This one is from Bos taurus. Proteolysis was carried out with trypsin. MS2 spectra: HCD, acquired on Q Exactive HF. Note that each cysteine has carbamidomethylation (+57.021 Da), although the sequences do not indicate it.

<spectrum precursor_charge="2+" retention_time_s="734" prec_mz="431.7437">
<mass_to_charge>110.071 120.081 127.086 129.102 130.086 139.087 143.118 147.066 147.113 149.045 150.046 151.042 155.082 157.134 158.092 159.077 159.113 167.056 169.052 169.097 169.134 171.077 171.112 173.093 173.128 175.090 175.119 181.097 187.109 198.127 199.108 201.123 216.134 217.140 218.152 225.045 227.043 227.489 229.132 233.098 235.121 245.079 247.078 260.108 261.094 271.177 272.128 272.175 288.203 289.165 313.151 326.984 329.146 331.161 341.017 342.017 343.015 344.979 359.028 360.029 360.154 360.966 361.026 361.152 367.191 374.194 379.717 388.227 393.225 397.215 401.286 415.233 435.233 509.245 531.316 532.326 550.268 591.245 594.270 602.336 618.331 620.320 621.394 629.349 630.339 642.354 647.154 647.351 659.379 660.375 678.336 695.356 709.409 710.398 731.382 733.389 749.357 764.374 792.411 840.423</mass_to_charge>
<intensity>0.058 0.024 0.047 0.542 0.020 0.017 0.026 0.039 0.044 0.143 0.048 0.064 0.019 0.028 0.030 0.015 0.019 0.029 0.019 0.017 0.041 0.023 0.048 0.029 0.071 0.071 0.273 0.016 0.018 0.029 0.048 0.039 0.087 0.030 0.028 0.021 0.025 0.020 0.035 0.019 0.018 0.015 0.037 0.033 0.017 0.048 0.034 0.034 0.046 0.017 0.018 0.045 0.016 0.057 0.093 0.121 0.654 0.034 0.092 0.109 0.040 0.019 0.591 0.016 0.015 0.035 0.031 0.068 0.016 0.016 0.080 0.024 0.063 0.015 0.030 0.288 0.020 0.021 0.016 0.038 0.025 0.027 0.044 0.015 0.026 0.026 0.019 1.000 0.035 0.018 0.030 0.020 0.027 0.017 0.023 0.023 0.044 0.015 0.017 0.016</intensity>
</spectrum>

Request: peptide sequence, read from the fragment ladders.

Since the precursor at m/z 431.7437 has charge 2+, its neutral mass is 861.473 Da.

The y-ion series, read from the C-terminus, with a start of 19.018 (water plus a proton):
y1 175.119: +156.101 = R
y2 288.203: +113.084 = L/I
y3 401.286: +113.083 = L/I
y4 532.326: +131.040 = M
y5 647.351: +115.025 = D
What remains between the final y ion and the whole peptide (MH+)? 215.13 = a gap that fits K + S (order open)

The b ions, taken from the N-terminus, build up from a proton (1.007):
b2 216.134: +215.127 = a gap that fits K + S (order open)
b3 331.161: +115.027 = D

Together the steps give [gap 215.127]DMLLR, with each open stretch written as its mass. Read L as L or I.

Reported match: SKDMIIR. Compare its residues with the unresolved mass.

The gap of 215.127 is SK, calculated 215.127.
Its calculated mass is 861.474 Da, and the precursor gives 861.473.

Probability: 98%
Marked peaks:
ion	m/z
y1-NH3+	158.092
y1+	175.119
b2-NH3+	199.108
b2+	216.134
y2-NH3+	271.177
y2+	288.203
b3-H2O+	313.151
b3+	331.161
y6-NH3++	379.717
y6++	388.227
y3+	401.286
y4+	532.326
y5-H2O+	629.349
y5+	647.351